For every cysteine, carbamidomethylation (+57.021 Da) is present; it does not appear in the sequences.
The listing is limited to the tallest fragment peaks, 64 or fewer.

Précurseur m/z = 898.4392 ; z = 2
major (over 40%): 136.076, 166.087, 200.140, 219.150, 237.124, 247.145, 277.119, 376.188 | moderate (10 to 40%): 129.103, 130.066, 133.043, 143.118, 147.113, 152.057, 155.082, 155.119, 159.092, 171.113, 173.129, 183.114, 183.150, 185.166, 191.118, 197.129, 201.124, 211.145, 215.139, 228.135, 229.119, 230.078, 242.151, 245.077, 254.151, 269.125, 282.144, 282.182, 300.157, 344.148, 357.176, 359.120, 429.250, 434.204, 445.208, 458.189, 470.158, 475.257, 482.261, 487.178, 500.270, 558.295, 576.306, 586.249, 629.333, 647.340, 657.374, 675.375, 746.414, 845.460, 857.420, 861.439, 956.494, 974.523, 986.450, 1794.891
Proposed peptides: {"VFEVSLADLQNDEVAF": "high"}
Mods: none
Monoisotopic mass: 1794.8676 Da
Precursor mass error: -2.1 ppm
Bond coverage: 9 of 15
Observed mass: 1794.864 Da
Specificity: one end was not made by the enzyme
Order not fixed by the main ion series: V1-F2, S5-L6, Q10-V14
Peak annotations: 166.087 -> y1+, 219.150 -> a2+, 237.124 -> y2+, 247.145 -> b2+, 300.157 -> internal-LAD, 344.148 -> internal-DEV, 357.176 -> internal-DLQ, 359.120 -> internal-NDE, 376.188 -> b3+, 458.189 -> internal-NDEV, 475.257 -> b4+, 487.178 -> internal-QNDE, 675.375 -> b6+, 746.414 -> b7+, 861.439 -> b8+, 974.523 -> b9+

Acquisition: The sample comes from Mus musculus. Protein digestion was performed with trypsin. Acquisition was done on timsTOF. Peaks come from MaxQuant's processed lists, in which most multiply charged fragments are given as 1+.